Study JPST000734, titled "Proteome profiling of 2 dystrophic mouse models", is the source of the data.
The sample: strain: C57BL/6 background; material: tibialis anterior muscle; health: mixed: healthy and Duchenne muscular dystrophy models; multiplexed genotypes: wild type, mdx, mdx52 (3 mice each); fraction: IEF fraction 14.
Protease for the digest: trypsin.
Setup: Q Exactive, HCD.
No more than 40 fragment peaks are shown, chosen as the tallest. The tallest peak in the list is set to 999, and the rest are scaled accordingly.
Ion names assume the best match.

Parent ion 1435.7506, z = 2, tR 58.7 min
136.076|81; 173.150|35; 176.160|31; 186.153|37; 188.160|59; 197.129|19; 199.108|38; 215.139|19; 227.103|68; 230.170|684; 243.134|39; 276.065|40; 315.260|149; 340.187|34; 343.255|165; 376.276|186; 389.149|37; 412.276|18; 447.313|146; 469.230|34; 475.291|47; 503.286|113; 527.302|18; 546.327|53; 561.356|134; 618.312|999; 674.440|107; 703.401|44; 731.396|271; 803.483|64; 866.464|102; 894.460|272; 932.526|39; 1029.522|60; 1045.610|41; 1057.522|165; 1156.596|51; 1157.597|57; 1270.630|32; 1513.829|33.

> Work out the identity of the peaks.
376.28 → y1
447.31 → y2
561.36 → y3
674.44 → y4
803.48 → y5
932.53 → y6
1045.61 → y7
1513.83 → y11
343.26 → b1
503.29 → b2
618.31 → b3
731.40 → b4
894.46 → b5
1057.52 → b6
1156.60 → b7
1270.63 → b8
315.26 → a1
475.29 → a2
703.40 → a4
866.46 → a5
1029.52 → a6
199.11 → PE-CO internal
215.14 → EL-CO internal
227.10 → PE internal
243.13 → EL internal
276.07 → C(cam)D internal
340.19 → PEL internal
389.15 → C(cam)DL internal
469.23 → PELE internal
136.08 → immonium Y
230.17 → tag ion
1157.60 → b7 isotope

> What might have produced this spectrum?
(tmt)-LC(cam)DLYYVNSPELELEELNAK(tmt)
How sure: secure, 99%
Competing matches: -

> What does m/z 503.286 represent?
The ion observed at m/z 503.286 is b2. It represents the first 2 residues (LC), charge 1+.

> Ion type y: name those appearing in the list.
y1, y2, y3, y4, y5, y6, y7 and y11.

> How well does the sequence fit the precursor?
Theory gives m/z 1435.7485; the error is then +1.4 ppm.